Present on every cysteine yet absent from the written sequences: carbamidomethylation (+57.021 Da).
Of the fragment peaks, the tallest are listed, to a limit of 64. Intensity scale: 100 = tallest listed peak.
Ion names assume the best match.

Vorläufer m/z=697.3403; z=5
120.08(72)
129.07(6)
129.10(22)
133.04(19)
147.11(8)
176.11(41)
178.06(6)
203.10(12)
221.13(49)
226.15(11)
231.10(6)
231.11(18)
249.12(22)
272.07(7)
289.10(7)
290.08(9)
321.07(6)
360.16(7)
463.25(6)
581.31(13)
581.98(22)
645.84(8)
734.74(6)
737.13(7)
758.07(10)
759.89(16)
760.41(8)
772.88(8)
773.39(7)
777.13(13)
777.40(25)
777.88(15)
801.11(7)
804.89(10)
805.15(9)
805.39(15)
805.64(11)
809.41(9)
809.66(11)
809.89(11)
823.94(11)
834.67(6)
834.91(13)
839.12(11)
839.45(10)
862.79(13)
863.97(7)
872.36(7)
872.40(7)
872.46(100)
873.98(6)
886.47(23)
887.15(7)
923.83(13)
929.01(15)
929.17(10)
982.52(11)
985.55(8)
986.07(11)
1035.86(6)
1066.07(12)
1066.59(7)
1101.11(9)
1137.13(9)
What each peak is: 147.11: y_1 +K, 463.25: y_5, 581.31: y_11 2+, 645.84: y_12 2+ +E, 759.89: y_14 2+ +LD, 823.94: y_15 2+ +K, 872.46: y_16 2+ +P, 581.98: y_16 3+, 929.01: y_17 2+ +L, 985.55: y_18 2+ +L, 758.07: y_21 3+ +AAC, 862.79: y_24 3+ +ADK, 886.47: y_25 3+ +A, 249.12: b_2 +FT, 129.10: y_1-H2O, 231.11: b_2-H2O, 360.16: b_3-H2O, 221.13: a_2, 203.10: internal TE-CO, 226.15: internal PK, 231.10: internal TE, 272.07: internal EC-H2O, 289.10: internal CQ, 290.08: internal EC, 321.07: internal CC, 120.08: imm. F, 133.04: imm. C(cam)
First choice: FTECCQAADKAACLLPKLDELRDEGKASSAK
Confidence: 0.99
Modifications: only the fixed ones
Calculated monoisotopic mass: 3481.6640 Da
Mass error: +0.3 ppm
Measured neutral mass: 3481.665 Da

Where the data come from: Taxonomy: Homo sapiens. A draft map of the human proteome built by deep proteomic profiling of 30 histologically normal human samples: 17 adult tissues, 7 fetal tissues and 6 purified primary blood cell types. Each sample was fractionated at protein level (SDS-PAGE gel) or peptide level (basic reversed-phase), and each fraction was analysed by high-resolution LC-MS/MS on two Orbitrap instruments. Sample conditions: clinical group: histologically normal; time: fetal; material: gut; extract: basic reversed-phase peptide fractionation; method: basic reversed-phase fractionation, LTQ Orbitrap Elite; fraction: 20. Frag. method: HCD.